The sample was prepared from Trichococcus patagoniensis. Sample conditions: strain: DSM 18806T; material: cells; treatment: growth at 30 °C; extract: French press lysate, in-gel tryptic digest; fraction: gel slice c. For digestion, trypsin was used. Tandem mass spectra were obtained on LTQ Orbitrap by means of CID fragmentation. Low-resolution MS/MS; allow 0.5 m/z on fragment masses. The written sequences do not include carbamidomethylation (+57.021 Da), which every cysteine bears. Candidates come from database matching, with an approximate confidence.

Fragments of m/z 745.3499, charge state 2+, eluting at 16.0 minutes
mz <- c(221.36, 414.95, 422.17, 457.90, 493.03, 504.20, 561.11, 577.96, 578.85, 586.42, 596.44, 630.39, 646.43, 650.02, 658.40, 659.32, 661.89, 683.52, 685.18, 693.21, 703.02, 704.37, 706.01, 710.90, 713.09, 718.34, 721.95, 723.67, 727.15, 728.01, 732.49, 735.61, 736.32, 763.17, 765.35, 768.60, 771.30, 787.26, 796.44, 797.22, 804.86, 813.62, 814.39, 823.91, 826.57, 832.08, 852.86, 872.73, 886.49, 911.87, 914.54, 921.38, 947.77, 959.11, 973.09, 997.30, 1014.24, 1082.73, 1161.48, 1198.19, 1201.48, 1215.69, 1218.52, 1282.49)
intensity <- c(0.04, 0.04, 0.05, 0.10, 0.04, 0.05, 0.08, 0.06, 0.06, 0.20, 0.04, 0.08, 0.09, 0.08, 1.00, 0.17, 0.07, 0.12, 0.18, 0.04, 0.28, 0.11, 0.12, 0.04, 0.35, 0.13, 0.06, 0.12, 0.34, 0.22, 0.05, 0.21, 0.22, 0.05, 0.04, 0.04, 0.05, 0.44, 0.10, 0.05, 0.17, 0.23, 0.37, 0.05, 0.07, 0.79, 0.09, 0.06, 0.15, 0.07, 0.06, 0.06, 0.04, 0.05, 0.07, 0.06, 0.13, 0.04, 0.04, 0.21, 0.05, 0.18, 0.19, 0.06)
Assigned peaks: 504.20 = y4, 561.11 = y5 +G, 658.40 = y6 +P, 787.26 = y7 +E, 886.49 = y8 +V, 1014.24 = y9 +Q, 1161.48 = y10 +M[Oxidation], 1218.52 = y11 +G, 703.02 = b7, 832.08 = b8 +E, 997.30 = y9-17, 1201.48 = y11-17, 685.18 = b7-18, 814.39 = b8-18, 736.32 = p-18^2, 659.32 = y6 iso1
Putative peptide: ATVGM[Oxidation]QVEPGDDVR
Est. probability: 99%
Close rivals: none
PTMs: oxidation on M5 | Molecular formula: C60H100N18O24S | Calculated monoisotopic mass: 1488.6879 Da | Mass error: -1.8 ppm | Matched intensity: 47% | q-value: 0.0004 | Taxon: Trichococcus patagoniensis | Measured neutral mass: 1488.685 Da